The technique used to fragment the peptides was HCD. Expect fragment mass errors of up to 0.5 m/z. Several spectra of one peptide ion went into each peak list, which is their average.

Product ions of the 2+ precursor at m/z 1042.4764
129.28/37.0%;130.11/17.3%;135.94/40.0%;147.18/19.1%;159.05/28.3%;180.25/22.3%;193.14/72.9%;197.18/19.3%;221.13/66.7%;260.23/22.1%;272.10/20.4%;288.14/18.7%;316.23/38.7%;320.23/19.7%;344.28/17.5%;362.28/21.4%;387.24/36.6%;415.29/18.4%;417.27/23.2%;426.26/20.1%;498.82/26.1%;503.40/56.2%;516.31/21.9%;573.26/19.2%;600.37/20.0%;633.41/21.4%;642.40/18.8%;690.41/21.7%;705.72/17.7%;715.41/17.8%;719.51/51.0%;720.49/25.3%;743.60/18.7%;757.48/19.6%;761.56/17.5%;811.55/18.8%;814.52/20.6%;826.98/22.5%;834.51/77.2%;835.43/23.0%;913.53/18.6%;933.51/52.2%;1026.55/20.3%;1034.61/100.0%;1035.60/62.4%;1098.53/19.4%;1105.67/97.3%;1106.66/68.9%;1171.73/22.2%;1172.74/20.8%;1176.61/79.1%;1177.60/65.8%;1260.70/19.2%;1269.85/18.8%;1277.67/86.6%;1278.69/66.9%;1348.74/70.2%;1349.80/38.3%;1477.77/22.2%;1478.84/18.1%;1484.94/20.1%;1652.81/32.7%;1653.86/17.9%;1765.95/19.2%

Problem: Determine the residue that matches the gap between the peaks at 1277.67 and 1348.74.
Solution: Subtraction gives 71.07, which matches the residue mass of alanine (A) (71.04).

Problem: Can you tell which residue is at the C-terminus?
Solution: That is lysine (K).

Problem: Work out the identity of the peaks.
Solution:
147.18 y1 +K
260.23 y2 +L
503.40 y4 +GW
719.51 y6 +SE
834.51 y7 +D
933.51 y8 +V
1034.61 y9 +T
1105.67 y10 +A
1176.61 y11 +A
1277.67 y12 +T
1348.74 y13 +A
1477.77 y14 +E
221.13 b2 +GY
320.23 b3 +V
1260.70 y12-NH3
193.14 a2
159.05 immonium W
720.49 y6 iso1
835.43 y7 iso1
1035.60 y9 iso1
1106.66 y10 iso1
1177.60 y11 iso1
1278.69 y12 iso1
1349.80 y13 iso1
1478.84 y14 iso1

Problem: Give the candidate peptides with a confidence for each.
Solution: GYVGDDEATAATVDSEGWLK, high

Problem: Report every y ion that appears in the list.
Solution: y1, y2, y4, y6, y7, y8, y9, y10, y11, y12, y13 and y14.

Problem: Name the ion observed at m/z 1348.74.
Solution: mz=1348.74; ion=y13; description=the last 13 residues (ATAATVDSEGWLK), charge 1+

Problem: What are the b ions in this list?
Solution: b2 and b3.

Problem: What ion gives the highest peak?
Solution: Peak m/z 1034.61 -> y9: the last 9 residues (TVDSEGWLK), charge 1+.